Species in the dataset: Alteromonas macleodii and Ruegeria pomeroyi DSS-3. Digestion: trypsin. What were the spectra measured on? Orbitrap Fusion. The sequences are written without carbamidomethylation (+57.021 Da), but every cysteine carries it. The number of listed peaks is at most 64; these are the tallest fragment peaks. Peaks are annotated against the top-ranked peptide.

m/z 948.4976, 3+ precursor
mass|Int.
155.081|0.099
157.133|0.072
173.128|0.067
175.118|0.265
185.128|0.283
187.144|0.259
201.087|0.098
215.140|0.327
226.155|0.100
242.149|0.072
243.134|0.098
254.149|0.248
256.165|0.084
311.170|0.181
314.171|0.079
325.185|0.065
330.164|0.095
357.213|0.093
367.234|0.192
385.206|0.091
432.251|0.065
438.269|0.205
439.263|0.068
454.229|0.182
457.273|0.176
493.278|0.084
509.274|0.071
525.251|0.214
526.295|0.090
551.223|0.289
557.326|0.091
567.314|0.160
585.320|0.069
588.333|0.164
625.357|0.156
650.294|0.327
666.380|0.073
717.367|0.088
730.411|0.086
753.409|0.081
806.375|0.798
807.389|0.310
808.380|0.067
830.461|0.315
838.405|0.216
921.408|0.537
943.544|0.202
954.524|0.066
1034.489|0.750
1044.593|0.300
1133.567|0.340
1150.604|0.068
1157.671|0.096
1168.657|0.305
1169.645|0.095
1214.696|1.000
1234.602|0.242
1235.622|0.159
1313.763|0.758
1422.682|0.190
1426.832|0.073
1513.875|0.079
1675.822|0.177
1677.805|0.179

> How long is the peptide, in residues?
It contains 27 residues.

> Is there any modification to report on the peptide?
No, there is none to report.

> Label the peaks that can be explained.
175.118: y1 +R; 551.223: y4 +CSE; 650.294: y5 +V; 806.375: y7 +GV; 921.408: y8 +D; 1034.489: y9 +I; 1133.567: y10 +V; 1234.602: y11 +T; 1422.682: y13 +GM; 1675.822: y16 +PGV; 838.405: y16(2+); 1150.604: y22(2+); 215.140: b2 +TI; 457.273: b4 +LE; 1168.657: b11; 439.263: b4-H2O; 526.295: b5-H2O; 625.357: b6-H2O; 753.409: b7-H2O; 187.144: a2; 155.081: int(PG); 242.149: int(QL); 243.134: int(LE); 254.149: int(PGV); 256.165: int(GVV); 311.170: int(PGVG); 325.185: int(NLP); 330.164: int(LES); 367.234: int(LPGV); 385.206: int(VIDG)

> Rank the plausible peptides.
1. TILESVQLGNLPGVGMTVIDGVVCSER (probable, 90%)

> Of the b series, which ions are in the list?
b2, b4 and b11.

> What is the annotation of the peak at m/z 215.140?
Ion b2 is the peak at m/z 215.140: the first 2 residues (TI), charge 1+.

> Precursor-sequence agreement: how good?
theoretical_mz=948.4929; error=+5.0 ppm.